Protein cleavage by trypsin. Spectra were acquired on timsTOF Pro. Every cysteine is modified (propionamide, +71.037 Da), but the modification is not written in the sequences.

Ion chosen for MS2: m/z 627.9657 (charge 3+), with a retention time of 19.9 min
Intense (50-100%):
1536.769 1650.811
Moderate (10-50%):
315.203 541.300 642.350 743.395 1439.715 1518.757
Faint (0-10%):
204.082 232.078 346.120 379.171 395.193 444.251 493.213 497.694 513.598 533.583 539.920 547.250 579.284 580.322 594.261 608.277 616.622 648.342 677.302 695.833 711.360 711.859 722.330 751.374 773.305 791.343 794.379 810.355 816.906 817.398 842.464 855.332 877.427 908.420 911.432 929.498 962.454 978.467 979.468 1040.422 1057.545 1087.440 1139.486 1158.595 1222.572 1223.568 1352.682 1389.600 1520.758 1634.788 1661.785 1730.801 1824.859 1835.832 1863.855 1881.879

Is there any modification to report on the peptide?
None.

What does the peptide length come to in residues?
A total of 18 residues.

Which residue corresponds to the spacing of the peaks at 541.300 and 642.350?
The match is threonine (T): gap 101.050, residue mass 101.048.

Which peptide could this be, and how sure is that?
GCNPSGHTQSVTTPEPAK
Estimated confidence: secure, 99%
Competing matches: none in contention

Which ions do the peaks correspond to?
1536.769 y15, 1650.811 y16, 743.395 y7, 541.300 y5, 1518.757 y15-H2O, 642.350 y6, 1439.715 y14, 315.203 y3, 929.498 y9, 842.464 y8, 1352.682 y13, 1057.545 y10, 1824.859 y17, 817.398 y16-NH3++, 1881.879 precursor, 1158.595 y11, 346.120 b3, 816.906 y16-H2O++, 444.251 y4, 1139.486 b11, 1040.422 b10, 648.342 y12++, 711.360 y14-H2O++, 608.277 int PSGHTQ, 379.171 int PSGH, 395.193 int PEPA, 232.078 b2, 204.082 a2

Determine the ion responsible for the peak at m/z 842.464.
m/z: 842.464 | Ion: y8 | Description: the last 8 residues (VTTPEPAK), charge 1+

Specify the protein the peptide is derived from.
Breast carcinoma-amplified sequence 1 (BCAS1, O75363), residues 342 to 359.

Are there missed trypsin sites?
It has none.

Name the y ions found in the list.
y3, y4, y5, y6, y7, y8, y9, y10, y11, y12, y13, y14, y15, y16 and y17.